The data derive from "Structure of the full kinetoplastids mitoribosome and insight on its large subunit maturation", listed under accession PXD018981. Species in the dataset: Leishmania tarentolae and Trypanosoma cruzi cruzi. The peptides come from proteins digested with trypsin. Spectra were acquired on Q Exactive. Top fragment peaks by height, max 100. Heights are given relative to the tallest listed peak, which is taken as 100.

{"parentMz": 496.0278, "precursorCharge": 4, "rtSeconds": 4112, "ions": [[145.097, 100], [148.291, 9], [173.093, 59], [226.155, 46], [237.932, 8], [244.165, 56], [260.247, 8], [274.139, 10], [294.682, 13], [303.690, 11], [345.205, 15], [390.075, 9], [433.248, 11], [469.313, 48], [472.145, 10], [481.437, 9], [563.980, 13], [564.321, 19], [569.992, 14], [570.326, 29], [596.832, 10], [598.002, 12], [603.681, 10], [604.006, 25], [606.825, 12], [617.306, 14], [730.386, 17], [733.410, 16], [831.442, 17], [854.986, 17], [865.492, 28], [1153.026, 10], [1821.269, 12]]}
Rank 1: TATPERFSILGTTHPKPK
Estimated probability: 0.90
Alternatives: n/a
Modified residues: none | Precursor error: +1.4 ppm | Cleavages seen: 6 of 17 | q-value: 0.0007 | Observed mass: 1980.082 Da | Specificity: one end was not made by the enzyme | Order taken from the database: T1-A2, P4-L10, G11-T13, P15-K16, P17-K18
Peaks accounted for: {"y2 +PK": 244.17, "y4 +PK": 469.31, "y5++ +H": 303.69, "y8 +GTT": 865.49, "y8++": 433.25, "y15+++": 569.99, "y16+++ +T": 603.68, "b2 +TA": 173.09, "b3 +T": 274.14, "y2-H2O": 226.16, "y6-H2O++": 345.21, "a2": 145.10, "int PERFS": 617.31, "int PERFSI": 730.39, "y15+++ iso1": 570.33}